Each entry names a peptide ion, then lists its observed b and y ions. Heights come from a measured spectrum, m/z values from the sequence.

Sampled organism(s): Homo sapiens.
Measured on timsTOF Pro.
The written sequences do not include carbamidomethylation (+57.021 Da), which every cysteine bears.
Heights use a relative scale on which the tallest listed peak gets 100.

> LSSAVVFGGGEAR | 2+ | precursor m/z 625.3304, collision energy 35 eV
288.155   42 <b3>
458.261   29 <b5>
546.263   43 <y6>
693.331   70 <y7>
792.400   100 <y8>
891.468   21 <y9>
962.505   34 <y10>
1049.537   25 <y11>

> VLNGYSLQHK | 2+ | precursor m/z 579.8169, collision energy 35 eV
284.172   46 <y2>
384.224   88 <b4>
525.314   73 <y4>
612.346   100 <y5>
747.404   87 <b7>
775.410   92 <y6>
832.431   45 <y7>
946.474   77 <y8>

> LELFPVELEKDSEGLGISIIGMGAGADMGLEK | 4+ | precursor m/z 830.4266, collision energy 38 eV
276.155   66 <y2>
356.218   38 <b3>
446.261   100 <y4>
503.286   30 <b4>
577.301   49 <y5>
699.408   18 <b6>
763.365   72 <y7>
793.901   60 <b14 2+>
820.387   39 <y8>
850.443   37 <b15 2+>
891.424   20 <y9>
948.445   6 <y10>
979.012   43 <b18 2+>
1035.554   30 <b19 2+>
1136.507   16 <y12>

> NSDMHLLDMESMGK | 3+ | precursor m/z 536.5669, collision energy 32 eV
335.175   28 <y3>
422.207   71 <y4>
551.249   87 <y5>
646.296   100 <y11 2+>
682.290   59 <y6>
698.293   42 <b6>
797.317   37 <y7>
910.401   72 <y8>
1023.485   51 <y9>

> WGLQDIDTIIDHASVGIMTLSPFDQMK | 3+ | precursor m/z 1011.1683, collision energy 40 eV
278.153   98 <y2>
357.192   56 <b3>
600.278   29 <b5>
655.828   100 <y11 2+>
765.360   15 <y6>
832.918   47 <b15 2+>
852.392   45 <y7>
917.970   53 <b17 2+>
929.436   47 <b8>
965.476   32 <y8>
983.491   76 <b18 2+>
995.492   35 <y18 2+>
1034.014   37 <b19 2+>
1066.524   38 <y9>
1102.558   47 <y20 2+>
1182.599   25 <b22 2+>
1197.564   44 <y10>
1270.631   30 <b11>
1423.209   90 <y26 2+>

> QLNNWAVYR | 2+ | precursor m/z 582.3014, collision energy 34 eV
338.182   34 <y2>
437.251   26 <y3>
508.288   100 <y4>
694.367   47 <y5>
808.410   42 <y6>
922.453   41 <y7>
1035.537   37 <y8>

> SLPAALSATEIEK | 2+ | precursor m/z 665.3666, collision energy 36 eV
276.155   100 <y2>
553.334   51 <b6>
619.330   69 <y5>
690.367   49 <y6>
777.399   25 <y7>
890.483   76 <y8>
941.494   32 <b10>
961.520   86 <y9>
1032.557   11 <y10>
1129.610   32 <y11>

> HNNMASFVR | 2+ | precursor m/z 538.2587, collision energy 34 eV
252.109   42 <b2>
274.187   100 <y2>
366.152   65 <b3>
508.288   48 <y4>
579.325   56 <y5>
710.365   20 <y6>
802.330   23 <b7>
824.408   53 <y7>
938.451   69 <y8>

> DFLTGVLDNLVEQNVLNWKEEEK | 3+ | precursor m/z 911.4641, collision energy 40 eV
263.103   100 <b2>
276.155   49 <y2>
376.187   22 <b3>
477.234   42 <b4>
534.241   27 <y4>
534.256   63 <b5>
633.324   98 <b6>
662.336   48 <y5>
746.408   73 <b7>
822.915   7 <y13 2+>
848.415   43 <y6>
936.479   65 <y15 2+>
962.458   53 <y7>
993.992   23 <y16 2+>
1050.534   42 <y17 2+>
1075.542   39 <y8>
1100.068   54 <y18 2+>
1100.076   40 <b19 2+>
1128.579   79 <y19 2+>
1179.103   67 <y20 2+>
1235.645   43 <y21 2+>
1288.653   45 <y10>

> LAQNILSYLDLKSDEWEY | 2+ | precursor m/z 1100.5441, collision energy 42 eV
497.203   23 <y3>
540.314   100 <b5>
653.398   41 <b6>
828.305   44 <y6>
903.493   59 <b8>
956.400   38 <y7>
1069.484   30 <y8>
1131.604   53 <b10>
1184.511   35 <y9>
1297.595   14 <y10>
1547.690   46 <y12>
1660.774   31 <y13>